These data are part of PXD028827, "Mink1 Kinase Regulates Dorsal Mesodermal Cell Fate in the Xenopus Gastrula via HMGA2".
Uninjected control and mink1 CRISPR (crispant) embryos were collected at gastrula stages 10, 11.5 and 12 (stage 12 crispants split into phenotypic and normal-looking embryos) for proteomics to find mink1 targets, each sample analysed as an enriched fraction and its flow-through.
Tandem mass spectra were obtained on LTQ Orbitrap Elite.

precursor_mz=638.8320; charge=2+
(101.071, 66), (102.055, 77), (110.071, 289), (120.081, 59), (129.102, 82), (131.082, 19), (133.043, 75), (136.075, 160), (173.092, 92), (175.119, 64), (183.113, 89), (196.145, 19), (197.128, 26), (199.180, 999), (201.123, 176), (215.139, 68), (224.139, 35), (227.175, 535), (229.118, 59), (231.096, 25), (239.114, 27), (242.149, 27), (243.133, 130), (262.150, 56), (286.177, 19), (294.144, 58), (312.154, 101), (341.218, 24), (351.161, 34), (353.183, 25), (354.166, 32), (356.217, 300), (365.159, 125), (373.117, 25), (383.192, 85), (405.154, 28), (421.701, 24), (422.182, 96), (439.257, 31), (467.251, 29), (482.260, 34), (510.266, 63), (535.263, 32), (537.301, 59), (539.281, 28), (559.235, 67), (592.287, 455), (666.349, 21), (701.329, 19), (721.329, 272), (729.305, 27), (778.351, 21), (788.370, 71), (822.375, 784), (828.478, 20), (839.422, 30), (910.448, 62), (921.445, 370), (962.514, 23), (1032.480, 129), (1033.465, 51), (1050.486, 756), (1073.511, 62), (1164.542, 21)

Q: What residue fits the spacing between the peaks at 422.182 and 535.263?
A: Between the peaks lies a gap of 113.081, matching leucine or isoleucine (L/I), for which the residue mass is 113.084.

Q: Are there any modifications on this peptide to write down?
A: Yes, report carbamidomethylation on C9.

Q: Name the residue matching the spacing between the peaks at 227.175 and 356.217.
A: Spacing 129.042 -> glutamate (E), residue mass 129.043.

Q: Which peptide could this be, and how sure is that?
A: LIEVTEGLC(+57.02)SR
Certainty: 99%
Lower-ranked matches: none in contention

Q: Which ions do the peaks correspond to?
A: 102.055 (E immonium) | 133.043 (C(cam) immonium) | 175.119 (y1) | 183.113 (internal VT-H2O) | 199.180 (a2) | 201.123 (internal VT) | 215.139 (internal IE-CO) | 227.175 (b2) | 229.118 (internal EV) | 231.096 (internal TE) | 243.133 (internal IE) | 262.150 (y2) | 356.217 (b3) | 405.154 (y3-NH3) | 422.182 (y3) | 535.263 (y4) | 592.287 (y5) | 721.329 (y6) | 822.375 (y7) | 921.445 (y8) | 1032.480 (y9-H2O) | 1033.465 (y9-NH3) | 1050.486 (y9)

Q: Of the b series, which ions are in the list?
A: b2 and b3.

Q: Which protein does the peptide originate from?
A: Protein canopy homolog 3 (cnpy3, Q5HZV5), residues 77 to 87.

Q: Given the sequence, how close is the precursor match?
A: The error is +0.1 ppm relative to the theoretical m/z of 638.8319.

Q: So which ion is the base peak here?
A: You are looking at a2 at m/z 199.180, which corresponds to the first 2 residues (LI), charge 1+, minus CO.